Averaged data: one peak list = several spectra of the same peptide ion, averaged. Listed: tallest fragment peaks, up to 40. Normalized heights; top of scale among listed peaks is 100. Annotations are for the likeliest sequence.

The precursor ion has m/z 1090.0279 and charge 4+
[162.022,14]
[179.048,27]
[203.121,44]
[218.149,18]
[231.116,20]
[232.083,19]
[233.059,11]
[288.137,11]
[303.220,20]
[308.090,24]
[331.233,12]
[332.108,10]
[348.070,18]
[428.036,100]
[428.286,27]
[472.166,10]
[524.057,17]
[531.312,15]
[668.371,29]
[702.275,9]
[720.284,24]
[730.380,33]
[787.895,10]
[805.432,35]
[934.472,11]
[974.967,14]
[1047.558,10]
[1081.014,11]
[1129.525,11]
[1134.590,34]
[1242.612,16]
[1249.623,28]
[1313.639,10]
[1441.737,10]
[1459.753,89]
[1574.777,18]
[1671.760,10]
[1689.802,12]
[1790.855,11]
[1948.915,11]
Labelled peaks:
| m/z | ion |
|---|---|
| 218.15 | y2 |
| 331.23 | y3 |
| 531.31 | y5 |
| 668.37 | y6 |
| 805.43 | y7 |
| 934.47 | y8 |
| 1047.56 | y9 |
| 1134.59 | y10 |
| 1249.62 | y11 |
| 1459.75 | y13 |
| 730.38 | y13++ |
| 1574.78 | y14 |
| 787.90 | y14++ |
| 1689.80 | y15 |
| 1790.86 | y16 |
| 1948.92 | y18 |
| 974.97 | y18++ |
| 1441.74 | y13-H2O |
| 203.12 | internal MV-CO |
| 231.12 | internal MV |
| 288.14 | internal MVG |
| 332.11 | internal TDD |
Assignment: LLAQDN[Deamidated]FSARGIM[Oxidation]QQM[Oxidation]NVKMVGTTDDPIDSLEHHAEIAK
Estimated confidence: speculative, 30%
Alternative assignments: LLAQDNFSARGIM[Oxidation]QQM[Oxidation]N[Deamidated]VKMVGTTDDPIDSLEHHAEIAK (speculative, 30%); LLAQDNFSARGIM[Oxidation]QQMN[Deamidated]VKM[Oxidation]VGTTDDPIDSLEHHAEIAK (speculative, 15%); LLAQDNFSARGIMQQM[Oxidation]N[Deamidated]VKM[Oxidation]VGTTDDPIDSLEHHAEIAK (speculative, 10%)
These differ only in where the modification sits.
Source protein: Uronate isomerase (uxaC, P0A8G3) | Taxon: Escherichia coli

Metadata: Origin (species): Escherichia coli. Fragmentation by HCD.